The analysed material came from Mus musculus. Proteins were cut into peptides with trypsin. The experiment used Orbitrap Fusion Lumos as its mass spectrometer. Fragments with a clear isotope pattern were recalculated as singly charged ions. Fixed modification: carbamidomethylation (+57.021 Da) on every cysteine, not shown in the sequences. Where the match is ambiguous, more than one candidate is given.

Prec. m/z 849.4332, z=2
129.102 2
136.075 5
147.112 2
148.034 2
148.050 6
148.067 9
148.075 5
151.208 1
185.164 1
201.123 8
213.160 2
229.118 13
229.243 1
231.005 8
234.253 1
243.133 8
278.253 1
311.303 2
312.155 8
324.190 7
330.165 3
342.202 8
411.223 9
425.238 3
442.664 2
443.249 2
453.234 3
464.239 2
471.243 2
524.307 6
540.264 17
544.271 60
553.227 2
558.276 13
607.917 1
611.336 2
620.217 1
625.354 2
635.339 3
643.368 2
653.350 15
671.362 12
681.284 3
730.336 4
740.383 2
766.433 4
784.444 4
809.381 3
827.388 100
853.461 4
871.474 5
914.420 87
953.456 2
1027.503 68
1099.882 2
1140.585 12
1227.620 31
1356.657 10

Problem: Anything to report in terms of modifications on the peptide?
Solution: No, nothing to report.

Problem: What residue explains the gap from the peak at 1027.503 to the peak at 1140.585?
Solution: Gap 113.082: leucine or isoleucine (L/I), residue mass 113.084.

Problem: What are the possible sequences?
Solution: EVLESILSPGEPGDQK - almost certain

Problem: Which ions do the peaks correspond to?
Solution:
- y1, 147.11
- y5, 544.27
- y7, 730.34
- y8, 827.39
- y9, 914.42
- y10, 1027.50
- y11, 1140.59
- y12, 1227.62
- y13, 1356.66
- b2, 229.12
- b3, 342.20
- b4, 471.24
- b5, 558.28
- b6, 671.36
- b7, 784.44
- b8, 871.47
- y1-18, 129.10
- y8-18, 809.38
- b3-18, 324.19
- b4-18, 453.23
- b5-18, 540.26
- b6-18, 653.35
- b7-18, 766.43
- b8-18, 853.46
- a2, 201.12
- a4, 443.25
- a6, 643.37
- int(VL-28), 185.16
- int(VL), 213.16
- int(LE), 243.13
- int(LES-18), 312.16
- int(LES), 330.17
- int(PGEPGD), 553.23

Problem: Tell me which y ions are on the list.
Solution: y1, y5, y7, y8, y9, y10, y11, y12 and y13.

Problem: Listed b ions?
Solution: b2, b3, b4, b5, b6, b7 and b8.